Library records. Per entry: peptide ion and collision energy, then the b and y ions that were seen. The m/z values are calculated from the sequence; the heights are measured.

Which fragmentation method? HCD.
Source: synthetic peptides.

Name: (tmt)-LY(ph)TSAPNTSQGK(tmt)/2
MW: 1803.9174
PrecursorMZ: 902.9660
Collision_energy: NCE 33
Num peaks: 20
343.254 27 b1
376.276 17 y1
433.297 29 y2
480.769 1 y7²⁺
561.356 10 y3
586.284 15 b2
648.388 12 y4
687.332 7 b3
749.435 9 y5
774.364 11 b4
845.401 29 b5
863.478 100 y6
960.531 50 y7
1031.568 9 y8
1056.496 3 b7
1118.600 7 y9
1219.648 5 y10
1372.635 2 b10
1429.656 1 b11
1462.678 4 y11

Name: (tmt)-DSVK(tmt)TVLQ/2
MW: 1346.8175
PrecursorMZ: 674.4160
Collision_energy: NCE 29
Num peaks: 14
147.076 10 y1
260.160 7 y2
345.197 17 b1
432.229 4 b2
444.781 12 b4²⁺
495.305 27 b5²⁺
544.839 90 b6²⁺
601.381 100 b7²⁺
817.534 3 y5
888.555 1 b4
916.603 1 y6
1003.635 4 y7
1088.672 2 b6
1201.756 2 b7

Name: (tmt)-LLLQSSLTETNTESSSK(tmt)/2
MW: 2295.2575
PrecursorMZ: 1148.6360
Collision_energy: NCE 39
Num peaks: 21
343.254 90 b1
376.276 30 y1
456.338 100 b2
463.308 25 y2
550.340 17 y3
569.422 57 b3
637.372 34 y4
697.481 48 b4
766.414 12 y5
784.513 21 b5
867.462 11 y6
871.545 15 b6
981.505 11 y7
984.629 14 b7
1082.553 22 y8
1211.595 12 y9
1214.719 9 b9
1312.643 19 y10
1425.727 9 y11
1512.759 9 y12
1599.791 11 y13

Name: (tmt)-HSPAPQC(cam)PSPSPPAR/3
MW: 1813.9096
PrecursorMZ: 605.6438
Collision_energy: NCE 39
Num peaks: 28
175.119 12 y1
220.634 7 y4²⁺
227.634 1 b2²⁺
276.161 2 b3²⁺
311.679 24 b4²⁺
312.677 15 y6²⁺
343.209 3 y3
356.193 2 y7²⁺
360.206 8 b5²⁺
367.229 17 b1
404.719 4 y8²⁺
424.235 17 b6²⁺
440.262 20 y4
454.261 33 b2
484.735 3 y9²⁺
504.250 6 b7²⁺
527.294 14 y5
551.314 4 b3
597.290 4 y11²⁺
622.351 100 b4
624.346 54 y6
711.378 12 y7
808.431 91 y8
820.906 3 b14²⁺
847.462 16 b6
968.462 19 y9
1007.493 2 b7
1193.573 2 y11

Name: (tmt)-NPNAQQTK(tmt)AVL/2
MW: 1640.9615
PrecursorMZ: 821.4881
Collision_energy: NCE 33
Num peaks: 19
231.170 2 y2
344.213 100 b1
441.266 5 b2
555.309 9 b3
626.346 9 b4
649.885 15 y10²⁺
659.465 9 y4
670.888 38 b8²⁺
706.407 64 b9²⁺
754.405 10 b5
755.941 89 b10²⁺
760.513 11 y5
882.463 6 b6
888.572 9 y6
983.511 4 b7
1016.630 7 y7
1087.667 5 y8
1201.710 3 y9
1298.763 34 y10

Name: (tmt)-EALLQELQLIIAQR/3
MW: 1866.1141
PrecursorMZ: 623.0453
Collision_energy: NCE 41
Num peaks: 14
175.119 35 y1
303.178 7 y2
359.213 7 b1
374.215 23 y3
430.250 35 b2
487.299 45 y4
543.334 100 b3
600.383 45 y5
656.418 70 b4
713.467 32 y6
784.477 37 b5
841.525 24 y7
913.519 50 b6
954.609 9 y8

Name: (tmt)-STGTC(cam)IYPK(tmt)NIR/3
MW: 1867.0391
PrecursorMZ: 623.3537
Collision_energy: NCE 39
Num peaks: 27
175.119 100 y1
288.203 14 y2
317.202 34 b1
380.256 2 y4²⁺
402.246 10 y3
418.250 16 b2
428.782 41 y5²⁺
475.271 21 b3
510.314 23 y6²⁺
566.856 9 y7²⁺
576.319 45 b4
646.871 8 y8²⁺
697.395 7 y9²⁺
725.906 16 y10²⁺
733.908 8 b9²⁺
736.350 83 b5
759.504 3 y4
776.429 24 y11²⁺
790.929 22 b10²⁺
847.471 22 b11²⁺
849.434 42 b6
1012.497 17 b7
1019.620 20 y6
1132.704 7 y7
1292.735 6 y8
1393.782 2 y9
1450.804 2 y10

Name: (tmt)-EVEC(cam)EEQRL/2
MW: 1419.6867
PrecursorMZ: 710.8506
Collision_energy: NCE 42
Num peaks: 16
132.102 6 y1
288.203 16 y2
359.213 100 b1
416.262 66 y3
458.281 53 b2
545.304 24 y4
587.324 89 b3
645.303 6 b8²⁺
674.347 7 y5
747.354 48 b4
834.377 23 y6
876.397 52 b5
963.420 9 y7
1005.440 34 b6
1062.488 18 y8
1133.498 13 b7

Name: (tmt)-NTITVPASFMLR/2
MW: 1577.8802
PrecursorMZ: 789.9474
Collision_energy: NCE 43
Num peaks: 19
175.119 100 y1
288.203 14 y2
344.213 86 b1
419.243 11 y3
445.261 86 b2
558.345 49 b3
566.312 10 y4
653.344 7 y5
659.393 88 b4
724.381 6 y6
758.461 69 b5
821.434 47 y7
920.502 12 y8
926.551 7 b7
1013.583 6 b8
1021.550 20 y9
1134.634 11 y10
1235.682 9 y11
1404.776 8 b11

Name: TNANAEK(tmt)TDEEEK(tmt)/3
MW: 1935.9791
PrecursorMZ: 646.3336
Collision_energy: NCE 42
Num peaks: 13
216.098 100 b2
287.135 28 b3
376.276 59 y1
505.318 48 y2
634.361 35 y3
668.872 47 y7²⁺
733.393 26 y8²⁺
763.404 46 y4
768.911 33 y9²⁺
825.933 32 y10²⁺
861.452 33 y11²⁺
878.430 20 y5
979.478 23 y6

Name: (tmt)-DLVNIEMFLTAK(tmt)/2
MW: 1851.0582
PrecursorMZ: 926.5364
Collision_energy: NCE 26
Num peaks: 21
345.197 49 b1
376.276 100 y1
447.313 55 y2
458.281 51 b2
548.361 72 y3
557.350 94 b3
661.445 30 y4
671.393 47 b4
784.477 76 b5
808.513 41 y5
913.519 49 b6
939.553 37 y6
1044.560 46 b7
1068.596 82 y7
1181.680 21 y8
1191.628 31 b8
1295.723 75 y9
1304.712 50 b9
1394.792 39 y10
1405.760 23 b10
1507.876 32 y11

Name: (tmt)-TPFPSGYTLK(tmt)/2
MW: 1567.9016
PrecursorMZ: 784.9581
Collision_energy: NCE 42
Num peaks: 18
331.218 100 b1
376.276 76 y1
428.271 4 b2
489.360 34 y2
497.792 6 y7²⁺
571.326 2 y8²⁺
575.339 23 b3
590.407 37 y3
753.471 10 y4
759.424 2 b5
810.492 17 y5
816.445 5 b6
897.524 15 y6
979.509 3 b7
994.577 41 y7
1080.556 3 b8
1141.646 5 y8
1238.698 10 y9

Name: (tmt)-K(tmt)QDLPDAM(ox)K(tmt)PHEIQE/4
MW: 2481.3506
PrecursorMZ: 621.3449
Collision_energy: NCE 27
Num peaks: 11
276.119 20 y2
415.760 40 b3²⁺
472.302 10 b4²⁺
577.674 100 b9³⁺
578.342 90 b6²⁺
655.711 30 b11³⁺
664.348 20 y9²⁺
698.726 50 b12³⁺
736.420 30 b13³⁺
752.357 20 y6
826.929 10 y12²⁺